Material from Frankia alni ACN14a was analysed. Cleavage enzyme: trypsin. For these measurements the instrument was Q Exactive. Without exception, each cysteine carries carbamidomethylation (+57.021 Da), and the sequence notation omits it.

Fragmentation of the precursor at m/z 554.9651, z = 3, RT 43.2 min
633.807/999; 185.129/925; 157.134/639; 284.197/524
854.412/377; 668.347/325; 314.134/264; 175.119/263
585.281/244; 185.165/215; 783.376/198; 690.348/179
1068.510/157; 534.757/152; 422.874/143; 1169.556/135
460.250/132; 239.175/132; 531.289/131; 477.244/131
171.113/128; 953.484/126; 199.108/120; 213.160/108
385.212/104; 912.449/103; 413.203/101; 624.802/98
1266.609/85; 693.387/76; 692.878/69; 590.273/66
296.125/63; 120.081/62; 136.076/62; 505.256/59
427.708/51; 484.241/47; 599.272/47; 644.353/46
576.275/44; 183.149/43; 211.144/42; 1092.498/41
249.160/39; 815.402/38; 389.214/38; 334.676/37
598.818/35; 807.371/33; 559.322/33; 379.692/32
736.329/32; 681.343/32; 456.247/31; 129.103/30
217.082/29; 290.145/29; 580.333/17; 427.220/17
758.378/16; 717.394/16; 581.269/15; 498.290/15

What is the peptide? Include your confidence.
ALVLPTDVADHAAVDR (high, 99%)

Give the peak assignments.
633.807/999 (y12^2); 185.129/925 (b2); 157.134/639 (a2); 284.197/524 (b3)
854.412/377 (y8); 668.347/325 (y6); 314.134/264 (PTD internal); 175.119/263 (y1)
585.281/244 (y11^2); 185.165/215 (LV-CO internal); 783.376/198 (y7); 690.348/179 (y13^2)
1068.510/157 (y10); 534.757/152 (y10^2); 422.874/143 (?); 1169.556/135 (y11)
460.250/132 (y4); 239.175/132 (?); 531.289/131 (y5); 477.244/131 (y9^2)
171.113/128 (VA internal); 953.484/126 (y9); 199.108/120 (PT internal); 213.160/108 (LV internal)
385.212/104 (?); 912.449/103 (?); 413.203/101 (PTDV internal); 624.802/98 (y12-H2O^2)
1266.609/85 (y12); 693.387/76 (?); 692.878/69 (?); 590.273/66 (?)
296.125/63 (PTD-H2O internal); 120.081/62 (?); 136.076/62 (?); 505.256/59 (?)
427.708/51 (y8^2); 484.241/47 (PTDVA internal); 599.272/47 (?); 644.353/46 (?)
576.275/44 (y11-H2O^2); 183.149/43 (LP-CO internal); 211.144/42 (LP internal); 1092.498/41 (?)
249.160/39 (?); 815.402/38 (?); 389.214/38 (y3); 334.676/37 (y6^2)
598.818/35 (?); 807.371/33 (?); 559.322/33 (?); 379.692/32 (?)
736.329/32 (?); 681.343/32 (y13-H2O^2); 456.247/31 (?); 129.103/30 (?)
217.082/29 (TD internal); 290.145/29 (y2); 580.333/17 (?); 427.220/17 (LPTD internal)
758.378/16 (?); 717.394/16 (?); 581.269/15 (?); 498.290/15 (?)
Apparently also in the isolation window: QALFVPPPGPGTEQAR [z=3] - b5 559.32, y7 758.38, y8 815.40, y9 912.45